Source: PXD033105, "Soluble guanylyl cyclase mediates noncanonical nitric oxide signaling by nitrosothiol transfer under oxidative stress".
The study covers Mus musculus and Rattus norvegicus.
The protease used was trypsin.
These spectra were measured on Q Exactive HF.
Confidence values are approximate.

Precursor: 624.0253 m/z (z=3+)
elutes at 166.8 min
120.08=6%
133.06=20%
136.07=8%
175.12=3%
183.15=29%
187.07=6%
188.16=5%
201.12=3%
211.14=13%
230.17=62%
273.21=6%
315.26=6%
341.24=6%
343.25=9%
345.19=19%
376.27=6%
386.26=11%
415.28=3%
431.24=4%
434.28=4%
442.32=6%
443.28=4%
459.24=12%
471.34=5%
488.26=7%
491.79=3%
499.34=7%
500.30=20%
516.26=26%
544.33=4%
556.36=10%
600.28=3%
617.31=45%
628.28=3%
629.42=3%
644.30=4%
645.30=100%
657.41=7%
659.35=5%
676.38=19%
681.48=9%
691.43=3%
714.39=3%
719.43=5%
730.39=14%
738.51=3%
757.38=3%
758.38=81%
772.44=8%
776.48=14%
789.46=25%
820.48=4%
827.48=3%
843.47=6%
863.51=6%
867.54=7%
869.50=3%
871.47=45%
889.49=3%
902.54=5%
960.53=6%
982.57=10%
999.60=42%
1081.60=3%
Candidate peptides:
1) [TMT6plex]-DNGELLPILK[TMT6plex]GEN - confident
Modified residues: a TMT 6/10/11-plex tag on the N-terminus and a TMT 6/10/11-plex tag on K10
Formula: C77[13C]8H142N18[15N]2O26
Intensity explained: 82%
Bond coverage: 11 of 12
Order not fixed by the main ion series: G11-E12
Fragment ions: b4 (645.30), b5 (758.38), intact tag (230.17), b6 (871.47), a4 (617.31), y7 (999.60), LP-28 internal (183.15), b3 (516.26), y5 (789.46), y1 (133.06), y7^2 (500.30), b1 (345.19), y4 (676.38), a5 (730.39), b10^2 (776.48), LP internal (211.14), b2 (459.24), y7-17 (982.57), PILK[TMT6plex] internal (681.48), y5-17 (772.44), PILK[TMT6plex]GE internal (867.54), a3 (488.26), LK[TMT6plex]GE internal (657.41), a6 (843.47), GE internal (187.07), LK[TMT6plex] internal (471.34), y6 (902.54), y4-17 (659.35), a2 (431.24), K[TMT6plex]GE internal (544.33), b4-17 (628.28), y7-17^2 (491.79), K[TMT6plex]G internal (415.28), b12^2 (869.50), b8 (1081.60), PILK[TMT6plex]G internal (738.51)